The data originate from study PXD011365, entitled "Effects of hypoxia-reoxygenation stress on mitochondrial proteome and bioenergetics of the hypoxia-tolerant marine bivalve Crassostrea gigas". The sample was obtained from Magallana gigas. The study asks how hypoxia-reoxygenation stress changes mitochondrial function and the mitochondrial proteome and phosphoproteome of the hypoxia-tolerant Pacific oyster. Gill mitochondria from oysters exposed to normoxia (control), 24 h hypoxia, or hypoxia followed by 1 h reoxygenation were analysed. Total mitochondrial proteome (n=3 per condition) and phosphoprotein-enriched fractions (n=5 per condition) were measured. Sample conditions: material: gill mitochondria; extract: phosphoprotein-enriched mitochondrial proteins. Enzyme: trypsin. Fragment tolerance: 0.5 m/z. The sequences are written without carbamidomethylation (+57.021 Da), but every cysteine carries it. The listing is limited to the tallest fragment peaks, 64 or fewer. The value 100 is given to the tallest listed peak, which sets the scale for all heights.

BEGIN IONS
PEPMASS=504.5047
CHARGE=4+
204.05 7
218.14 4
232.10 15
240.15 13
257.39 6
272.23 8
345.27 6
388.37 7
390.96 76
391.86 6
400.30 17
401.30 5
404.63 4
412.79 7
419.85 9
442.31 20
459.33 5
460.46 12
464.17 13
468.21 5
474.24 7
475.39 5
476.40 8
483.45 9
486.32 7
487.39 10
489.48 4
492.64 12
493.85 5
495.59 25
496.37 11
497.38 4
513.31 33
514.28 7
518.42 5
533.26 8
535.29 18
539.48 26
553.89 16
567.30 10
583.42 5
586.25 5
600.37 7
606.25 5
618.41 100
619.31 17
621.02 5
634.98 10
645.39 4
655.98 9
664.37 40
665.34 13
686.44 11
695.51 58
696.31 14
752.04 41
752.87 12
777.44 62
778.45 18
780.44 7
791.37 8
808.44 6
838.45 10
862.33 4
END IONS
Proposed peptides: {"HMDHMVNIGAEPGLIQPR": "very strong"}
Intensity explained: 44%
Bonds covered: 7 of 17
Neutral mass: 2013.990 Da
Matched peaks:
y2	272.23
y7 2+	390.96
y3	400.30
y3 M+1	401.30
b13 3+	464.17
y4	513.31
y4 M+1	514.28
b9 2+	518.42
b15 3+	539.48
b10 2+	553.89
b11 2+	618.41
b13-H2O 2+	686.44
b13 2+	695.51
b14 2+	752.04
y7	780.44